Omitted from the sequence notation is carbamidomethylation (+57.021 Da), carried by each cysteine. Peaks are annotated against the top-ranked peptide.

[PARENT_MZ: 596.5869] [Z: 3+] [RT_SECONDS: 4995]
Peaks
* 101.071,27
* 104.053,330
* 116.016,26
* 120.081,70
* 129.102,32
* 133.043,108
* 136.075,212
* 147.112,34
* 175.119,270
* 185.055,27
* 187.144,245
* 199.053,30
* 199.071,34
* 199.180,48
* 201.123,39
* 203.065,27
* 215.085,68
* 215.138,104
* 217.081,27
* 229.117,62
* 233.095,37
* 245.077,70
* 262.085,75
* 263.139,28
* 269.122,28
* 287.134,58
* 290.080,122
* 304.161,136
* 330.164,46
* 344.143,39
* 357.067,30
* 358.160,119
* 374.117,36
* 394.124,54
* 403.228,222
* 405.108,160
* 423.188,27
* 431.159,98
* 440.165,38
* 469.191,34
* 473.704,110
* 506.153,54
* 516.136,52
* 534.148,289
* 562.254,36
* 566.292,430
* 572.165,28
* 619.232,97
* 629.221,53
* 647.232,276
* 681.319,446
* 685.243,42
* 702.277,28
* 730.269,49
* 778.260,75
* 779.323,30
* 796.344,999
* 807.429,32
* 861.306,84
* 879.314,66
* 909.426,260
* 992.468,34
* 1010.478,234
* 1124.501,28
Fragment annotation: 175.119: y1 +R | 304.161: y2 +E | 403.228: y3 +V | 566.292: y4 +Y | 681.319: y5 +D | 796.344: y6 +D | 909.426: y7 +L | 1010.478: y8 +T | 290.080: b2 +CE | 405.108: b3 +D | 534.148: b4 +E | 647.232: b5 +L | 879.314: b7 +MT | 287.134: y2-NH3 | 779.323: y6-NH3 | 992.468: y8-H2O | 562.254: y9-H2O++ | 516.136: b4-H2O | 629.221: b5-H2O | 861.306: b7-H2O | 133.043: a1 | 262.085: a2 | 506.153: a4 | 187.144: internal TL-CO | 201.123: internal LD-CO | 215.085: internal MT-H2O | 215.138: internal TL | 217.081: internal ED-CO | 229.117: internal LD | 233.095: internal MT | 245.077: internal ED | 263.139: internal YV | 330.164: internal TLD | 344.143: internal LDD | 358.160: internal DEL | 374.117: internal EDE | 394.124: internal DDY | 104.053: imm(M) | 136.075: imm(Y)
Peptide: CEDELMTLDDYVER
Posterior probability: 0.99
Lower-ranked matches: none
Chemical formula: C73H114N18O30S2
Mass error: -0.1 ppm
Matched intensity: 85%
Bond coverage: 12 of 13
Observed mass: 1786.739 Da
Stretches of unproven order: C1-E2

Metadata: This one is from Marchantia polymorpha. Sample details: run type: fraction series; material: thallus with rhizoids; pooled conditions: Tak-1, Tak-2, Mpfer-1, Mpmri-1; extract: strong cation exchange fractionation; fraction: SCX fraction 5. Protein cleavage by trypsin. MS2 spectra: HCD, acquired on Q Exactive Plus.